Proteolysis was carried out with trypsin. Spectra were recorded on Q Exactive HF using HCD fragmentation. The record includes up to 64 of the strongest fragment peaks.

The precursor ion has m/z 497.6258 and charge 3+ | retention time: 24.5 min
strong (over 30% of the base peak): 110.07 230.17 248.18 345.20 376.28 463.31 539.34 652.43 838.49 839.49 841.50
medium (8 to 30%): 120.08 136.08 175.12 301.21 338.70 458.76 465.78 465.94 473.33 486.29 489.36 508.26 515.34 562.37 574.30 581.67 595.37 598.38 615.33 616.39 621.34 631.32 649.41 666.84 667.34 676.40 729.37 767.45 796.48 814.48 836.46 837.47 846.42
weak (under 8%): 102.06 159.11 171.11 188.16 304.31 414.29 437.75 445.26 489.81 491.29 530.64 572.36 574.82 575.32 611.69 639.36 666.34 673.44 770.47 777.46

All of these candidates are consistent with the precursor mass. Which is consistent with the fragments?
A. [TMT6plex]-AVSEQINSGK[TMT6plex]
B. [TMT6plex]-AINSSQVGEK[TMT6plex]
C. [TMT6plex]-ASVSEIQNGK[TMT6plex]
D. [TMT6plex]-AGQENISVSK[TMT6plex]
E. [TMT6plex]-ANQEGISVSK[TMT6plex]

D, [TMT6plex]-AGQENISVSK[TMT6plex].

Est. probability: 99%
Annotated peaks:
  376.28 y1
  463.31 y2
  562.37 y3
  649.41 y4
  301.21 b1
  486.29 b3
  615.33 b4
  729.37 b5
  102.06 Imm-E
  230.17 tag ion